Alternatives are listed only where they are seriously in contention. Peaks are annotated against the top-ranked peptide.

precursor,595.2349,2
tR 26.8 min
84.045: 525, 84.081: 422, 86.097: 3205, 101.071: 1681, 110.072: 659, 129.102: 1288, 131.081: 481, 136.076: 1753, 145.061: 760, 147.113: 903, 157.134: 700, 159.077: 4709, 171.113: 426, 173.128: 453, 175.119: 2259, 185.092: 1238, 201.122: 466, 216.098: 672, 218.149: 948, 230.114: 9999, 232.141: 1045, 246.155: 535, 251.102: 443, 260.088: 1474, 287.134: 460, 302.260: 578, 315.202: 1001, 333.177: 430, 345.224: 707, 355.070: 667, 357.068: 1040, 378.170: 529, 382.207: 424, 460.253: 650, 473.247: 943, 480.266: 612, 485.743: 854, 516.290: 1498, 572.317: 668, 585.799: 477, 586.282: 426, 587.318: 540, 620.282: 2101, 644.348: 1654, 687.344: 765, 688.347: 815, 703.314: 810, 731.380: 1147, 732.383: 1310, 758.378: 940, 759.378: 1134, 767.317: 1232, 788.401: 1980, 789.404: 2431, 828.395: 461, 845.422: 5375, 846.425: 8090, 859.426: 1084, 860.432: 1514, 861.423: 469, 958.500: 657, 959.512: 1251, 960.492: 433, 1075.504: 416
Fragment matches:
136.076 → Y immonium
145.061 → b2
175.119 → y1
246.155 → y2
260.088 → b3
345.224 → y3
460.253 → y4
620.282 → y5
703.314 → y6-CH4SO
767.317 → y6
Possible sequences:
#1 SGDYM[+15.9949]C[+57.0215]DVAR: 0.90
Modifications: oxidation on M5 and carbamidomethylation on C6; Elemental formula: C46H72N14O19S2; Calculated monoisotopic mass: 1188.4540 Da; Explained intensity: 14%; From protein: Binding (Esi_0064_0015, D8LR87)
Apparently also in the isolation window: LSQTADVNSPR, charge 2, m/z 594.31; its peaks: b2 201.122, y4 473.247, y5 572.317, y6 687.344, y7 758.378, y8 859.426

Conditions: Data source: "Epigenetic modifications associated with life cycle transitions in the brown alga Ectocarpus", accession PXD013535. Organism of origin: Ectocarpus siliculosus. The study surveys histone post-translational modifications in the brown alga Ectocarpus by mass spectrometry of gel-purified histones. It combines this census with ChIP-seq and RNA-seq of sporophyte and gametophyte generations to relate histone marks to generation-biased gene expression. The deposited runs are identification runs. Conditions of this sample: strain: Ec32; material: histones from isolated nuclei; extract: acid-extracted histones, SDS-PAGE gel band, protease digest. The protease here was trypsin. Instrument used: Q Exactive HF-X. Fragmentation used: HCD.